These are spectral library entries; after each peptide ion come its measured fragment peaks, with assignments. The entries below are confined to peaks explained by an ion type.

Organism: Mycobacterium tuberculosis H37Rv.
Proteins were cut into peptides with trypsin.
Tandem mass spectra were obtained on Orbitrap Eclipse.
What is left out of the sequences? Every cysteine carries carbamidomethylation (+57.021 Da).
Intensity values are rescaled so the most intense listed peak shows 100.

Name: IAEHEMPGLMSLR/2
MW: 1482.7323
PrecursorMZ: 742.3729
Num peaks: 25
110.071 15 imm(H)
155.080 5 internal PG
157.134 9 a_2
175.119 18 y_1
183.114 6 internal SL-H2O
185.129 13 b_2
201.124 10 internal SL
249.098 17 internal EH-H2O
267.110 24 internal EH
378.141 8 internal EHE-H2O
396.154 13 internal EHE
398.150 6 internal HEM
423.236 10 a_4
451.233 15 b_4
467.190 9 internal AEHE
506.275 8 y_4
552.277 10 a_5
580.275 26 b_5
585.794 38 y_10++
685.831 14 y_12++
711.321 16 b_6
773.436 100 y_7
904.477 75 y_8
1033.519 56 y_9
1170.572 15 y_10
Match confidence: 99%

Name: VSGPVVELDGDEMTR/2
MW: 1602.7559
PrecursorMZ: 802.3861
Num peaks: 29
127.086 7 internal GP-CO
155.081 8 internal GP
169.133 13 internal PV-CO
175.119 5 y_1
197.128 7 internal PV
229.120 4 internal VE
242.114 6 internal SGP
254.150 11 internal GPV
296.195 5 internal PVV
313.188 12 a_4
323.172 11 b_4-H2O
341.182 17 b_4
353.221 4 internal GPVV
407.206 5 y_3
412.257 13 a_5
422.239 9 b_5-H2O
440.251 21 b_5
536.252 13 y_4
539.319 6 b_6
651.276 4 y_5
680.825 13 y_12++
708.298 37 y_6
823.327 42 y_7
936.410 49 y_8
1047.449 12 y_9-H2O
1065.452 100 y_9
1164.520 74 y_10
1263.579 9 y_11
1417.650 4 y_13
Match confidence: 99%